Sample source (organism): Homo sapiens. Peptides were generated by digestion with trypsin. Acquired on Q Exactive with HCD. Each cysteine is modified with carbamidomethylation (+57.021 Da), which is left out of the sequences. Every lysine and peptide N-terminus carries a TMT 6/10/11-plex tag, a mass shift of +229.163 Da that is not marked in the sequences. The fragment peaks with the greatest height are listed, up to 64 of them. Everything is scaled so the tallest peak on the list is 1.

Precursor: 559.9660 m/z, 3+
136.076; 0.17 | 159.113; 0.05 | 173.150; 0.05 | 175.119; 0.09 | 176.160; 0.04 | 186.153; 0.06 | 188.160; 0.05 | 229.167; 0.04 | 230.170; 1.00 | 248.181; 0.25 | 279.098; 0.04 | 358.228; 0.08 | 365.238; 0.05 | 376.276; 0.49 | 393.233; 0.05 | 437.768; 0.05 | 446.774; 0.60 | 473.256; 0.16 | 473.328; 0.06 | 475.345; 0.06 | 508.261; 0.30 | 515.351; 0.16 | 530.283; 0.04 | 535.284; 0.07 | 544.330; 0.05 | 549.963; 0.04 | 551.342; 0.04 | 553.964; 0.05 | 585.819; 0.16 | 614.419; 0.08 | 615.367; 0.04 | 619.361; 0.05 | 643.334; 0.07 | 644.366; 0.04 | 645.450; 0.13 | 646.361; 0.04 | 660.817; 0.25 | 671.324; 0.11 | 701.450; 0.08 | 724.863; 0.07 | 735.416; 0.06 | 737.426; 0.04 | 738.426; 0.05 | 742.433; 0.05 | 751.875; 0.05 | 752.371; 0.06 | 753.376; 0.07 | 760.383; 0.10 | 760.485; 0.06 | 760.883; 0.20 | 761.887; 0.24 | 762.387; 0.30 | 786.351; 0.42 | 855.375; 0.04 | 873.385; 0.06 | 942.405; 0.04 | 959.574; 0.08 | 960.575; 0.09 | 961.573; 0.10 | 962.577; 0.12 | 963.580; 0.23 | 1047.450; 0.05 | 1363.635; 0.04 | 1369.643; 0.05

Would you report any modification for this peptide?
No, there is none to report.

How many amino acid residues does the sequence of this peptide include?
Length: 10 residues.

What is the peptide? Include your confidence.
1. YDYDSSSVRK, probability 99%

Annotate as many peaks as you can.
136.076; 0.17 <immonium Y> | 159.113; 0.05 <none> | 173.150; 0.05 <none> | 175.119; 0.09 <none> | 176.160; 0.04 <none> | 186.153; 0.06 <none> | 188.160; 0.05 <none> | 229.167; 0.04 <none> | 230.170; 1.00 <intact tag> | 248.181; 0.25 <none> | 279.098; 0.04 <none> | 358.228; 0.08 <none> | 365.238; 0.05 <a1> | 376.276; 0.49 <y1> | 393.233; 0.05 <b1> | 437.768; 0.05 <y6-18^2> | 446.774; 0.60 <y6^2> | 473.256; 0.16 <none> | 473.328; 0.06 <none> | 475.345; 0.06 <none> | 508.261; 0.30 <b2> | 515.351; 0.16 <y2-17> | 530.283; 0.04 <none> | 535.284; 0.07 <none> | 544.330; 0.05 <none> | 549.963; 0.04 <none> | 551.342; 0.04 <none> | 553.964; 0.05 <prec-18^3> | 585.819; 0.16 <y8^2> | 614.419; 0.08 <y3-17> | 615.367; 0.04 <none> | 619.361; 0.05 <none> | 643.334; 0.07 <y9^2> | 644.366; 0.04 <none> | 645.450; 0.13 <none> | 646.361; 0.04 <none> | 660.817; 0.25 <none> | 671.324; 0.11 <b3> | 701.450; 0.08 <y4-17> | 724.863; 0.07 <none> | 735.416; 0.06 <none> | 737.426; 0.04 <none> | 738.426; 0.05 <none> | 742.433; 0.05 <none> | 751.875; 0.05 <none> | 752.371; 0.06 <none> | 753.376; 0.07 <none> | 760.383; 0.10 <none> | 760.485; 0.06 <none> | 760.883; 0.20 <none> | 761.887; 0.24 <none> | 762.387; 0.30 <none> | 786.351; 0.42 <b4> | 855.375; 0.04 <b5-18> | 873.385; 0.06 <b5> | 942.405; 0.04 <b6-18> | 959.574; 0.08 <none> | 960.575; 0.09 <none> | 961.573; 0.10 <none> | 962.577; 0.12 <none> | 963.580; 0.23 <none> | 1047.450; 0.05 <b7> | 1363.635; 0.04 <none> | 1369.643; 0.05 <none>

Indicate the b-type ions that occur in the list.
b1, b2, b3, b4, b5 and b7.

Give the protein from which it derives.
Protein Niban 2 (NIBAN2, Q96TA1), residues 480 to 489.

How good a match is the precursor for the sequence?
From the calculated m/z, 559.9665, an error of -0.8 ppm follows.

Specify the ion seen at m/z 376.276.
m/z 376.276 represents y1, namely the last residue (K), charge 1+.